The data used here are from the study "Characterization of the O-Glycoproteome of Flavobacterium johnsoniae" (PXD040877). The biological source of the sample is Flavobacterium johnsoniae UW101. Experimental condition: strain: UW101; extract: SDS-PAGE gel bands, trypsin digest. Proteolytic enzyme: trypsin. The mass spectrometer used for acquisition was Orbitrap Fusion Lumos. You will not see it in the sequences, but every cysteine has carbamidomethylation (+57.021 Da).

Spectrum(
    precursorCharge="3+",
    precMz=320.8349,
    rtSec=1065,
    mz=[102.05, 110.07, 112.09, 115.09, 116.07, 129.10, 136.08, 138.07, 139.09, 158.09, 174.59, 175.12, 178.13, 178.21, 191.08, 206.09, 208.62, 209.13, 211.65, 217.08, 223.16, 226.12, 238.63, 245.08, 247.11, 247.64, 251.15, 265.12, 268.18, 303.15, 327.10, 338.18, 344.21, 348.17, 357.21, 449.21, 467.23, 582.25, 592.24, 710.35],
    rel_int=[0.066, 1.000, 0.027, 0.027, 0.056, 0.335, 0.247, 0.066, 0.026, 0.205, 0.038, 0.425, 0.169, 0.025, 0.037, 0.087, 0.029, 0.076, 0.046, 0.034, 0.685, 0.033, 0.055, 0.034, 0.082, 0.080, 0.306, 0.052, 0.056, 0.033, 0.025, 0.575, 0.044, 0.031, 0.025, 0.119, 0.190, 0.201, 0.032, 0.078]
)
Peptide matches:
1. HIKDEYR, probability 0.99
Monoisotopic mass: 959.4825 Da; Intensity explained: 76%; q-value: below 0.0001; Source protein: Carbonic anhydrase 2 (Fjoh_4763, A5FAL3); Residues: 123-129; Neutral mass: 959.483 Da
Matched peaks:
* 102.05 = imm. E
* 110.07 = imm. H
* 112.09 = imm. R-NH3
* 136.08 = imm. Y
* 158.09 = y(1)-NH3
* 175.12 = y(1)
* 217.08 = int DE-CO
* 223.16 = a(2)
* 238.63 = b(4)-H2O 2+
* 245.08 = int DE
* 247.64 = b(4) 2+
* 251.15 = b(2)
* 338.18 = y(2)
* 357.21 = int IKD
* 449.21 = y(3)-H2O
* 467.23 = y(3)
* 582.25 = y(4)
* 710.35 = y(5)